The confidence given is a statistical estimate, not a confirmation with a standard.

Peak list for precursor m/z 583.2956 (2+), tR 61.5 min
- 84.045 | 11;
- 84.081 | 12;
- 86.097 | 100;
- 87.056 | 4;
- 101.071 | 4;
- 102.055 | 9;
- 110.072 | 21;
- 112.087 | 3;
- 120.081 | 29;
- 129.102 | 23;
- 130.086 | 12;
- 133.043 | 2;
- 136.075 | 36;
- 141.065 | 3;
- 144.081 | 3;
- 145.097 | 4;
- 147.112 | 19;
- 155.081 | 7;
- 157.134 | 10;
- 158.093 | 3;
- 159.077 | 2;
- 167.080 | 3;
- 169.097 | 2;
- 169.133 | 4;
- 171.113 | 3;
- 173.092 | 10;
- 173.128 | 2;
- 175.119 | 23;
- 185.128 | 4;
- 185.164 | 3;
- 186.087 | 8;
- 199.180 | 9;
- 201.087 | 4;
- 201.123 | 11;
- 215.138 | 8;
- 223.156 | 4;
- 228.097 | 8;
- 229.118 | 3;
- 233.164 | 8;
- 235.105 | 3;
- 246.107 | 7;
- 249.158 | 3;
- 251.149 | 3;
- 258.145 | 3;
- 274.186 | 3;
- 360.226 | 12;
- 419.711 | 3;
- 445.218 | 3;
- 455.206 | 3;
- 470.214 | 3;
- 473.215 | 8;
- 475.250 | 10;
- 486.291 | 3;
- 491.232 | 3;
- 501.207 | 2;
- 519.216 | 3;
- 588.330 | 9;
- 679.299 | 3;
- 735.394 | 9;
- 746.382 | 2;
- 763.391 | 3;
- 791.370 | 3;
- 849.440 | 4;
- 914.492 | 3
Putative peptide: SGTANFLDGGVK, probability 99%
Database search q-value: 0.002
Measured neutral mass: 1164.577 Da
Marked peaks: 84.081 imm K-NH3, 86.097 imm L/I, 87.056 imm N, 120.081 imm F, 129.102 y_1-H2O, 130.086 y_1-NH3, 141.065 int GT-H2O, 145.097 int TA-CO, 147.112 y_1, 155.081 int TA-H2O, 158.093 int AN-CO, 159.077 int GT, 173.092 int TA, 186.087 int AN, 201.123 int LD-CO, 228.097 b_3-H2O, 229.118 int LD, 246.107 b_3, 360.226 y_4, 475.250 y_5, 588.330 y_6, 735.394 y_7, 849.440 y_8

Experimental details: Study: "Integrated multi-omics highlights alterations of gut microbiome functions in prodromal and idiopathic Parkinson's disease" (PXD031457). Proteolysis was carried out with trypsin. Mass spectrometer: Q Exactive HF.